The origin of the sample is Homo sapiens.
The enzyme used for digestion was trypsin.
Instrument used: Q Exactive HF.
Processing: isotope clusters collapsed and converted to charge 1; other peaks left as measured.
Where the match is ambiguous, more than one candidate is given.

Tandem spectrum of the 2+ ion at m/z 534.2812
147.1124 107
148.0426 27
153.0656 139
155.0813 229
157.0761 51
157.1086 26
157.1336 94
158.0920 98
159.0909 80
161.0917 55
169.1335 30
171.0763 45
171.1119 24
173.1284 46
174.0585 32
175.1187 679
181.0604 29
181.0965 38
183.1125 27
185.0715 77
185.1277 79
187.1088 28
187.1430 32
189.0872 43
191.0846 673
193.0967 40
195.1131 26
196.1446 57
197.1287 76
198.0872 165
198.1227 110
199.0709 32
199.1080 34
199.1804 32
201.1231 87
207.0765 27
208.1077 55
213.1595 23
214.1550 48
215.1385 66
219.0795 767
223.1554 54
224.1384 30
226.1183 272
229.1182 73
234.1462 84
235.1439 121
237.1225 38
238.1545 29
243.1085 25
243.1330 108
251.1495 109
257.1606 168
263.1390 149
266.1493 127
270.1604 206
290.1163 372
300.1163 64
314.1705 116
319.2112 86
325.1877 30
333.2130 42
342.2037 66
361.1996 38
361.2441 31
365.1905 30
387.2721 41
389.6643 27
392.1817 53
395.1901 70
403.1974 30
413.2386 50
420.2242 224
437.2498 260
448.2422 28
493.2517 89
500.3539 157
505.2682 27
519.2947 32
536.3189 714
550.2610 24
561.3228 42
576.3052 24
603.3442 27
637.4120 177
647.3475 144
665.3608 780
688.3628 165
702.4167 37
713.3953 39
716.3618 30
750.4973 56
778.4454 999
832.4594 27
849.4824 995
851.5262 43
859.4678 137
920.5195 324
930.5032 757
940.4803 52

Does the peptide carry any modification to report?
Yes. Modification list: oxidation on M1.

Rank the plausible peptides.
1. M[+15.9949]AALEVYVR | confident

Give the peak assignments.
155.0813: b2-CH4SO
157.1086: y1-H2O
157.1336: int AL-CO
158.0920: y1-NH3
175.1187: y1
185.1277: int AL
191.0846: a2
201.1231: int EV-CO
215.1385: int LE-CO
219.0795: b2
226.1183: b3-CH4SO
229.1182: int EV
235.1439: int VY-CO
243.1330: int LE
257.1606: y2-NH3
263.1390: int VY
290.1163: b3
314.1705: int ALE
342.2037: int LEV
392.1817: int EVY
403.1974: b4
413.2386: int ALEV
420.2242: y3-NH3
437.2498: y3
505.2682: int LEVY
519.2947: y4-NH3
536.3189: y4
647.3475: y5-H2O
665.3608: y5
778.4454: y6
832.4594: y7-NH3
849.4824: y7
920.5195: y8

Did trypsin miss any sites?
No missed cleavages.

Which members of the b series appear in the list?
b2, b3 and b4.

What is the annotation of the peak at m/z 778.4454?
Peak at m/z 778.4454, assigned y6: the last 6 residues (LEVYVR), charge 1+.